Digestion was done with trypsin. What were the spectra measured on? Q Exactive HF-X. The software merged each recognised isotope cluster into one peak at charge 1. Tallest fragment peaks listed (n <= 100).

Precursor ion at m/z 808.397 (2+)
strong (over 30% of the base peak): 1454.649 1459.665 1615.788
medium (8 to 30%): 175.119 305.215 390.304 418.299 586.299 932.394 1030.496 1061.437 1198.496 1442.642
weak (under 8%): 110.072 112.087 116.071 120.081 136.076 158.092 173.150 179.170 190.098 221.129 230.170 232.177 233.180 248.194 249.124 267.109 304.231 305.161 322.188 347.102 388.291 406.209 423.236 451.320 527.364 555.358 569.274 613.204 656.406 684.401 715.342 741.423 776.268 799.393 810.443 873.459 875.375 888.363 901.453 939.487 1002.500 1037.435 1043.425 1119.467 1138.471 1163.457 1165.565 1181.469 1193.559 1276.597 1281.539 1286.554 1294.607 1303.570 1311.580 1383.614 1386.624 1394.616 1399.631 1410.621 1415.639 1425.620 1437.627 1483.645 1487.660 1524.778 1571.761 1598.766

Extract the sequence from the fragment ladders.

The precursor appears at m/z 808.397 with charge 2+; its neutral mass is 1614.779 Da.

y ladder, starting at 19.018 for water plus a proton, read from the C-terminus:
y1 175.119: +156.101 = R
y2 322.188: +147.069 = F
y3 423.236: +101.048 = T
y4 586.299: +163.063 = Y
y5 715.342: +129.043 = E
y6 875.375: +160.033 = C(+57.02)
y7 932.394: +57.019 = G
y8 1061.437: +129.043 = E
y9 1198.496: +137.059 = H
Last y ion to whole peptide (MH+): 417.29 = L/I with the terminal +304.21

b ladder, read from the N-terminal end, beginning with a proton (1.007):
b1 418.299: +417.292 = L/I with the terminal +304.21
b2 555.358: +137.059 = H
b3 684.401: +129.043 = E
b4 741.423: +57.022 = G
b5 901.453: +160.030 = C(+57.02)
b6 1030.496: +129.043 = E
b7 1193.559: +163.063 = Y
b8 1294.607: +101.048 = T
From the last b ion up to MH+ less water: 303.17 = a mass that would fit F + R

We match the spectrum to (+304.21)-LHEGC(+57.02)EYTFR, calculated mass 1614.779 Da. The masses do not tell L from I, so that choice is not read from the ladders.

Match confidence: 0.99
Assigned peaks: 110.072 -> immonium H; 112.087 -> immonium R-17; 120.081 -> immonium F; 136.076 -> immonium Y; 158.092 -> y1-17; 175.119 -> y1; 305.161 -> y2-17; 305.215 -> whole tag; 322.188 -> y2; 347.102 -> int. EGC(+57.02); 390.304 -> a1; 406.209 -> y3-17; 418.299 -> b1; 423.236 -> y3; 527.364 -> a2; 555.358 -> b2; 569.274 -> y4-17; 586.299 -> y4; 656.406 -> a3; 684.401 -> b3; 715.342 -> y5; 741.423 -> b4; 799.393 -> p-18^2; 873.459 -> a5; 875.375 -> y6; 901.453 -> b5; 932.394 -> y7; 1002.500 -> a6; 1030.496 -> b6; 1043.425 -> y8-18; 1061.437 -> y8; 1165.565 -> a7; 1181.469 -> y9-17; 1193.559 -> b7; 1198.496 -> y9; 1276.597 -> b8-18; 1294.607 -> b8; 1615.788 -> p